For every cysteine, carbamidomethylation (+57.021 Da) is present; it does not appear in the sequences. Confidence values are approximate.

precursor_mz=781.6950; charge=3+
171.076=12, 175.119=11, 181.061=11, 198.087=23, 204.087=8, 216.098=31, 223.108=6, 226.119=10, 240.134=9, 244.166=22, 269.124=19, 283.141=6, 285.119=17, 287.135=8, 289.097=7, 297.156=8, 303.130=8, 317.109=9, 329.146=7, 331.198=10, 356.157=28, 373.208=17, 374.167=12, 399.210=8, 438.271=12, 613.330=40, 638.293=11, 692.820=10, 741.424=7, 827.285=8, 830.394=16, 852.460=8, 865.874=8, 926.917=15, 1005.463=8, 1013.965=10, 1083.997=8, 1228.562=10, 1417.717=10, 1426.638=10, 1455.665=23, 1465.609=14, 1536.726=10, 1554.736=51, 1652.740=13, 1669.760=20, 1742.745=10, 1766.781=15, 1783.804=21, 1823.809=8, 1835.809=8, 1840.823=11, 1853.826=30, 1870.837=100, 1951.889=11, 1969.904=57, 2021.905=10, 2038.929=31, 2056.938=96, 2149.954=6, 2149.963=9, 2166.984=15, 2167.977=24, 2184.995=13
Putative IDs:
#1 ASQSVSNDVAWYQQKPGQSPK with a calcium ion in place of two protons (+37.947 Da) (unlocalised) | 0.90
Precursor neutral mass: 2342.063 Da
Fragment annotation:
171.076=12 unknown, 175.119=11 unknown, 181.061=11 unknown, 198.087=23 internal-SQ-H2O, 204.087=8 unknown, 216.098=31 internal-SQ, 223.108=6 unknown, 226.119=10 unknown, 240.134=9 unknown, 244.166=22 y(2), 269.124=19 b(3)-H2O, 283.141=6 internal-PGQ, 285.119=17 internal-SQS-H2O, 287.135=8 b(3), 289.097=7 unknown, 297.156=8 unknown, 303.130=8 internal-SQS, 317.109=9 unknown, 329.146=7 unknown, 331.198=10 y(3), 356.157=28 b(4)-H2O, 373.208=17 unknown, 374.167=12 b(4), 399.210=8 unknown, 438.271=12 unknown, 613.330=40 y(6), 638.293=11 unknown, 692.820=10 unknown, 741.424=7 y(7), 827.285=8 b(8), 830.394=16 unknown, 852.460=8 y(8)-NH3, 865.874=8 b(15)++, 926.917=15 y(16)-H2O++, 1005.463=8 unknown, 1013.965=10 unknown, 1083.997=8 y(19)-H2O++, 1228.562=10 unknown, 1417.717=10 y(12), 1426.638=10 unknown, 1455.665=23 unknown, 1465.609=14 unknown, 1536.726=10 unknown, 1554.736=51 unknown, 1652.740=13 y(14)-NH3, 1669.760=20 y(14), 1742.745=10 unknown, 1766.781=15 y(15)-NH3, 1783.804=21 y(15), 1823.809=8 unknown, 1835.809=8 unknown, 1840.823=11 unknown, 1853.826=30 y(16)-NH3, 1870.837=100 y(16), 1951.889=11 y(17)-H2O, 1969.904=57 y(17), 2021.905=10 unknown, 2038.929=31 y(18)-H2O, 2056.938=96 y(18), 2149.954=6 unknown, 2149.963=9 unknown, 2166.984=15 y(19)-H2O, 2167.977=24 y(19)-NH3, 2184.995=13 y(19)

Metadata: Digestion was done with trypsin. MS/MS acquired on Q Exactive.